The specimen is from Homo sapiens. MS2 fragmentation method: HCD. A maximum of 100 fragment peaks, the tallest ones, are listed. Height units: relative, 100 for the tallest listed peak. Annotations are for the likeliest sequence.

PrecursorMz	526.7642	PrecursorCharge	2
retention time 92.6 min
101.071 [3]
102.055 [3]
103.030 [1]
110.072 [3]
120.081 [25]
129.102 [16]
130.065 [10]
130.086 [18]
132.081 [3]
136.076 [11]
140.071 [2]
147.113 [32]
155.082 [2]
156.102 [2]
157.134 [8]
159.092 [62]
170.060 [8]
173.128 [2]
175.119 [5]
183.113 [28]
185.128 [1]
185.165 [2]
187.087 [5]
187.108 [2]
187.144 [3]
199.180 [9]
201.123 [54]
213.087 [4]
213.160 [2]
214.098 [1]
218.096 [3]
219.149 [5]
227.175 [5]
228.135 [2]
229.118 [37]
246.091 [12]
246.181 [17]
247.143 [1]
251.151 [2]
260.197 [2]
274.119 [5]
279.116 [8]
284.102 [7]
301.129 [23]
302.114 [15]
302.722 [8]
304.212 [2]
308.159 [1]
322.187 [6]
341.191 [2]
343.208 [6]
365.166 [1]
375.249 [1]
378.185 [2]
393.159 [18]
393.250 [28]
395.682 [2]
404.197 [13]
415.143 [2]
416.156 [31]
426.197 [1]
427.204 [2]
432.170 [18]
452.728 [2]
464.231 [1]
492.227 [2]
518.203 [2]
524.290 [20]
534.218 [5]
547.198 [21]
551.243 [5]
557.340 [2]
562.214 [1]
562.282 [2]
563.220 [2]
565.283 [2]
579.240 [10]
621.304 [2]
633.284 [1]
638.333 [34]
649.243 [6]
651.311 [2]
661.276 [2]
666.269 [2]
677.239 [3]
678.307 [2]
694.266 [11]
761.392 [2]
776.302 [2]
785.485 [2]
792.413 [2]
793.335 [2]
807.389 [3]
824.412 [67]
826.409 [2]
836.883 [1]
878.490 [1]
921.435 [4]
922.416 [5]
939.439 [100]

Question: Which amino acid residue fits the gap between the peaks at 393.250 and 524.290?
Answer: Observed 131.040, residue mass 131.040, matched to methionine (M).

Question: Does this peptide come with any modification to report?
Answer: No, nothing to report.

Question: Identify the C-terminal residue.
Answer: The residue is lysine (K).

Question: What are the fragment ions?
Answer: 147.113 -> y(1) +K, 246.181 -> y(2) +V, 393.250 -> y(3) +F, 524.290 -> y(4) +M, 638.333 -> y(5) +N, 824.412 -> y(6) +W, 939.439 -> y(7) +D, 229.118 -> b(2) +ID, 129.102 -> y(1)-H2O, 130.086 -> y(1)-NH3, 621.304 -> y(5)-NH3, 807.389 -> y(6)-NH3, 404.197 -> y(6)-NH3^2, 921.435 -> y(7)-H2O, 922.416 -> y(7)-NH3, 201.123 -> a(2), 218.096 -> internal-NM-CO, 219.149 -> internal-FV-CO, 246.091 -> internal-NM, 247.143 -> internal-FV, 274.119 -> internal-DW-CO, 279.116 -> internal-MF, 301.129 -> internal-WN, 302.114 -> internal-DW, 378.185 -> internal-MFV, 393.159 -> internal-NMF, 416.156 -> internal-DWN, 432.170 -> internal-WNM, 492.227 -> internal-NMFV, 547.198 -> internal-DWNM, 579.240 -> internal-WNMF, 120.081 -> imm. F, 159.092 -> imm. W

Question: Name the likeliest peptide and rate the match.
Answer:
1. IDWNMFVK, probability 0.99